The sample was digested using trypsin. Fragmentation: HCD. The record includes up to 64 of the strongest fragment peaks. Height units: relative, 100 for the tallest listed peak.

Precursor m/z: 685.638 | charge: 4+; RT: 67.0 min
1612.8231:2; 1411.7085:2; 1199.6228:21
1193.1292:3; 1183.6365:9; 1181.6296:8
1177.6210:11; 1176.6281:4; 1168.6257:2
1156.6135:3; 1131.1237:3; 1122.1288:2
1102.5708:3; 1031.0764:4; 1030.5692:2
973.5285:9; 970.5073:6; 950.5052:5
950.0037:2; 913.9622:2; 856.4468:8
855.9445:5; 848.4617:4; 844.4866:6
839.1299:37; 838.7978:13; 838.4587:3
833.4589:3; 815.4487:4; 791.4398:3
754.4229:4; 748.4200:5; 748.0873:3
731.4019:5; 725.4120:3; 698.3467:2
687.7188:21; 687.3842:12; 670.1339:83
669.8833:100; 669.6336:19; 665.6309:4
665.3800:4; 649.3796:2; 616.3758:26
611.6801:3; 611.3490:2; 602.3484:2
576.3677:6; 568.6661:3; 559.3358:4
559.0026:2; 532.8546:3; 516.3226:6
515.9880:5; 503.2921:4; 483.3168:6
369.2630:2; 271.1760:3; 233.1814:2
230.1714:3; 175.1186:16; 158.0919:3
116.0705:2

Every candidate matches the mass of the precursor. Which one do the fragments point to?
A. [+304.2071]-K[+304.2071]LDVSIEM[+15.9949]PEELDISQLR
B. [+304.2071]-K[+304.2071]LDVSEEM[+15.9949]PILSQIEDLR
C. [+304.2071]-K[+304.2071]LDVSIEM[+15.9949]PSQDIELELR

A, namely [+304.2071]-K[+304.2071]LDVSIEM[+15.9949]PEELDISQLR.

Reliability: 90%
Fragment annotation: 158.0919 (y1-NH3); 175.1186 (y1); 271.1760 (y2-NH3); 369.2630 (b1²⁺); 483.3168 (b3²⁺); 503.2921 (y4); 532.8546 (b4²⁺); 576.3677 (b5²⁺); 616.3758 (y5); 669.6336 (precursor-CH4SO⁴⁺); 731.4019 (y6); 844.4866 (y7); 973.5285 (y8); 1102.5708 (y9); 1199.6228 (y10); 1411.7085 (y12-CH4SO)